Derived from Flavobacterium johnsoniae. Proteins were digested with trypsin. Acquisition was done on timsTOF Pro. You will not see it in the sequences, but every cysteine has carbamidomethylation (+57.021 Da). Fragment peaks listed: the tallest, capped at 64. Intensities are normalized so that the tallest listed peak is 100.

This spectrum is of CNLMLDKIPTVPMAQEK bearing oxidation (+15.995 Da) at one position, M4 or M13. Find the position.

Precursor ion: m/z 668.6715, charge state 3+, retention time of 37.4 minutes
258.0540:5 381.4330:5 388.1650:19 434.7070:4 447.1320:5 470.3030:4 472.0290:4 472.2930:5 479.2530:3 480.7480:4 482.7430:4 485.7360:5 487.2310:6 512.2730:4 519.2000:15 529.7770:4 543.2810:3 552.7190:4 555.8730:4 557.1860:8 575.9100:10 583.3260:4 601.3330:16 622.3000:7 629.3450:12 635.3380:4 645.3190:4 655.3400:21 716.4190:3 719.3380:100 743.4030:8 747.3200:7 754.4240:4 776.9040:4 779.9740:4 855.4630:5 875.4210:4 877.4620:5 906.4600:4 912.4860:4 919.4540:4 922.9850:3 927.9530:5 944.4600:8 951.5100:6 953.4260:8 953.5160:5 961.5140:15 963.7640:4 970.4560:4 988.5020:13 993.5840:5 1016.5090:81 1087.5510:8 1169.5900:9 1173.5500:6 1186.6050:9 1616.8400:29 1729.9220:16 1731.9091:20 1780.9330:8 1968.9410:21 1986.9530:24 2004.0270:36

The fragment evidence, b4 at 519.2000, y6 at 719.3380 and y9 at 1016.5090, agrees with M13 but not with M4. The modification is on M13: CNLMLDKIPTVPM[+15.9949]AQEK.

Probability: 99%
Peak identities: 719.3380 y6, 919.4540 y8, 1016.5090 y9, 629.3450 y11(2+), 743.4030 y13(2+), 1616.8400 y14, 1729.9220 y15, 388.1650 b3, 519.2000 b4, 747.3200 b6, 875.4210 b7, 988.5020 b8, 543.2810 b9(2+), 1186.6050 b10, 655.3400 y6-64, 855.4630 y8-64, 258.0540 b2-17, 1169.5900 b10-17